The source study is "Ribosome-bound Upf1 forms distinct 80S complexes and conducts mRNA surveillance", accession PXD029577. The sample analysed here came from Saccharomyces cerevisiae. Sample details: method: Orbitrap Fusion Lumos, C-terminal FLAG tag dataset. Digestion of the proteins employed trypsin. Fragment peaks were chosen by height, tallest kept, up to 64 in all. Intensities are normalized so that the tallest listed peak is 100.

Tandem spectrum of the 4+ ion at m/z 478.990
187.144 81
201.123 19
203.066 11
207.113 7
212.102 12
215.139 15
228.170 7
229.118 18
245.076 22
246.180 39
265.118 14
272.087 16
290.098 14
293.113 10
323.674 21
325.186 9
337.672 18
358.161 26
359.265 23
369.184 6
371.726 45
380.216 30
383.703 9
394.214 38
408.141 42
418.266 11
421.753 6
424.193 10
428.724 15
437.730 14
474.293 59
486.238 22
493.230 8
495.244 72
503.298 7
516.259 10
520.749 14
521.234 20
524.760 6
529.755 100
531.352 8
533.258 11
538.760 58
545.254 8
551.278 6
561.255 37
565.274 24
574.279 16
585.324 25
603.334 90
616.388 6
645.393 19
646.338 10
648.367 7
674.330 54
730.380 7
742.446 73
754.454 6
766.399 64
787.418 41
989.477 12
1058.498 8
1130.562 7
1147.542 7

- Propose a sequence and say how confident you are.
  ATNHHLLSDSAYEDLVK
Assignment confidence: near certain

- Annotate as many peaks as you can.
  y2 246.180 | y3 359.265 | y4 474.293 | y5 603.334 | y6 766.399 | y6^2 383.703 | b4 424.193 | b5 561.255 | b6 674.330 | b6^2 337.672 | b7 787.418 | b7^2 394.214 | b8^2 437.730 | b9 989.477 | b9^2 495.244 | b10^2 538.760 | b11 1147.542 | b11^2 574.279 | y2-H2O 228.170 | y5-H2O 585.324 | b8-H2O^2 428.724 | b9-H2O^2 486.238 | b10-H2O 1058.498 | b10-H2O^2 529.755 | b11-H2O^2 565.274 | a5 533.258 | a6 646.338 | int LS 201.123 | int SD 203.066 | int DL 229.118 | int ED 245.076 | int YE-CO 265.118 | int SDS-H2O 272.087 | int SDS 290.098 | int YE 293.113 | int EDL 358.161 | int YED 408.141
Apparently also in the isolation window: TIPNITIGK (2+), giving b2 215.139 | y4 418.266 | y5 531.352 | y6 645.393 | y7 742.446